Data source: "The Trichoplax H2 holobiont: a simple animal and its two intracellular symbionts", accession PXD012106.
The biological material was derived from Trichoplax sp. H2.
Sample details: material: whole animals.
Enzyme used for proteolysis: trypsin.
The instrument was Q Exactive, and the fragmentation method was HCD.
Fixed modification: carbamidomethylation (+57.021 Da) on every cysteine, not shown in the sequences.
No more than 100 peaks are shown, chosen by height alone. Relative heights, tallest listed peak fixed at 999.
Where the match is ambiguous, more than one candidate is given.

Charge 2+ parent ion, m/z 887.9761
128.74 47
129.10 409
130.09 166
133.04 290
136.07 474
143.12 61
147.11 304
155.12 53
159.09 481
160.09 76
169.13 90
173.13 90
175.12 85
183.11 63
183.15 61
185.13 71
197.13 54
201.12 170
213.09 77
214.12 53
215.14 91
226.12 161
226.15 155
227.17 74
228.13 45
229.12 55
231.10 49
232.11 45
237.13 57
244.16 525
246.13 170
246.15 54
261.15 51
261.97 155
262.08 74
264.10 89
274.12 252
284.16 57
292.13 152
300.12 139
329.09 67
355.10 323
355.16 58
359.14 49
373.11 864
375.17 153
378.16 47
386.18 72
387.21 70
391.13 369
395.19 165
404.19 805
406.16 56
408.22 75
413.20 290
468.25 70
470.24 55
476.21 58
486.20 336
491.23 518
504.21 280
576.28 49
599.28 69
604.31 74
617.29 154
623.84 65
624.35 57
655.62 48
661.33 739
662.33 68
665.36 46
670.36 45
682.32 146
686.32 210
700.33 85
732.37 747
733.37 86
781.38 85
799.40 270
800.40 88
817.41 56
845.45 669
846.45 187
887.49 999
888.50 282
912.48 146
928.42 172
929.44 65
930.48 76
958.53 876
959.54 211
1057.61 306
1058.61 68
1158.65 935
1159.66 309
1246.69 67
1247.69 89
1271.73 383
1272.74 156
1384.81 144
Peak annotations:
1158.65	y11+
958.53	y9+
373.11	b3-H2O+
404.19	y3+
732.37	y7+
661.33	y6+
845.45	y8+
244.16	y2+
491.23	y4+
129.10	y1-H2O+
1271.73	y12+
391.13	b3+
486.20	b4-H2O+
1159.66	y11+ isotope
1057.61	y10+
147.11	y1+
133.04	immonium C(cam)
504.21	b4+
799.40	b7-H2O+
274.12	CL internal
959.54	y9+ isotope
846.45	y8+ isotope
246.13	CL-CO internal
201.12	TV internal
130.09	y1-NH3+
1272.74	y12+ isotope
226.15	y2-H2O+
617.29	b5+
375.17	TCL internal
912.48	b8-H2O+
1384.81	y13+
215.14	IT internal
173.13	TV-CO internal
800.40	b7-H2O+ isotope
733.37	y7+ isotope
700.33	b6-H2O+
213.09	b2-H2O+
930.48	b8+
227.17	LI internal
262.08	TC internal
604.31	y5+
386.18	y3-H2O+
185.13	LA internal
387.21	CLI internal
599.28	b5-H2O+
662.33	y6+ isotope
1058.61	y10+ isotope
183.11	TV-H2O internal
476.21	a4+
817.41	b7+
197.13	IT-H2O internal
231.10	b2+
Match: ETCLITVLLAGISCPK
Certainty: 99%
Mods: only the fixed ones
Theoretical neutral mass: 1773.9369 Da
Mass error: +0.4 ppm
Bonds covered: 14 of 15
From protein: Staphylococcal nuclease domain-containing protein 1 (TRIADDRAFT_49990, B3RRQ5)
Protein positions: 438-453
Neutral mass: 1773.938 Da
Order taken from the database: E1-T2